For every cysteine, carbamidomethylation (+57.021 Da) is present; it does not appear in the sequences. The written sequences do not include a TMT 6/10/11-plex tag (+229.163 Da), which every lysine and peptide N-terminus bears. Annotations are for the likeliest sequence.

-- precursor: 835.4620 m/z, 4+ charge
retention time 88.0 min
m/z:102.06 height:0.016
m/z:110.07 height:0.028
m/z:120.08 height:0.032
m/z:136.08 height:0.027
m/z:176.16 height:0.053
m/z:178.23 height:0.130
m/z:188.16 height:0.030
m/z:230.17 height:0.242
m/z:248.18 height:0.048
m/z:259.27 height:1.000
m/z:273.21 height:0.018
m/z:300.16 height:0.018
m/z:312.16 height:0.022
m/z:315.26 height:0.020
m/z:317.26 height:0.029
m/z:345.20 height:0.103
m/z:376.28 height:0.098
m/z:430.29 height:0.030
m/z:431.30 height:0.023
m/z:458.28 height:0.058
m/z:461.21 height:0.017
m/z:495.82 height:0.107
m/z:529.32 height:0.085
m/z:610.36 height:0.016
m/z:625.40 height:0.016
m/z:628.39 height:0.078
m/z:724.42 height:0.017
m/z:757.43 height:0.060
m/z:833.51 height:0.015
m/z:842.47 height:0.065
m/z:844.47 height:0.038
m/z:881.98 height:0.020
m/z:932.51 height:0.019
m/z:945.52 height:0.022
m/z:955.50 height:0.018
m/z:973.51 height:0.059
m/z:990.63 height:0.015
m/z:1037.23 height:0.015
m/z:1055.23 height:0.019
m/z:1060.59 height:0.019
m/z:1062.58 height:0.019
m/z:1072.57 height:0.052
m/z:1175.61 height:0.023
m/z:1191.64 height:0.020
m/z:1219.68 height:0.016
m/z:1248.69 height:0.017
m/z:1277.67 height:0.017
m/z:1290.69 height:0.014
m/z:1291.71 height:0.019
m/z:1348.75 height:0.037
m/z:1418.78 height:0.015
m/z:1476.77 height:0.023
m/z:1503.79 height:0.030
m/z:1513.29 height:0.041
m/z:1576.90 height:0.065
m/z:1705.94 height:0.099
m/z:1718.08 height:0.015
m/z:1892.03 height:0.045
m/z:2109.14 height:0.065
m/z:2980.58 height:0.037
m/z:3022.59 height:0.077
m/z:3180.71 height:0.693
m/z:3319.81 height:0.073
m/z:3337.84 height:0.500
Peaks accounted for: 376.28 (y1), 431.30 (y3^2), 990.63 (y4), 495.82 (y4^2), 610.36 (y6^2), 1348.75 (y7), 724.42 (y8^2), 881.98 (y10^2), 1291.71 (y15^2), 345.20 (b1), 458.28 (b2), 529.32 (b3), 628.39 (b4), 757.43 (b5), 844.47 (b6), 973.51 (b7), 1072.57 (b8), 1576.90 (b10), 1705.94 (b11), 1892.03 (b12), 955.50 (b7-H2O), 430.29 (a2), 945.52 (a7), 300.16 (int AVE), 102.06 (immonium E), 120.08 (immonium F), 230.17 (whole tag)
Putative peptide: DIAVESEVFKEWVENDEQKK [0.99]
Modified residues: only the fixed ones; Formula: C139[13C]16H244N30[15N]4O46; Calculated monoisotopic mass: 3337.8217 Da; Cleavages seen: 16 of 19; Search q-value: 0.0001; Protein: DNA polymerase I (polA, O34996); Stretches of unproven order: F9-K10, N15-D16, Q18-K19

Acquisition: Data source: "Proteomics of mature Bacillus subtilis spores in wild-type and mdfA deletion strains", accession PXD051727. Source organism: Bacillus subtilis PY79. The sample: strain: PY79; material: mature spores; extract: high pH reversed-phase peptide fraction; fraction: 4. The peptides result from digestion with trypsin. Mass spectrometer used: Orbitrap Fusion.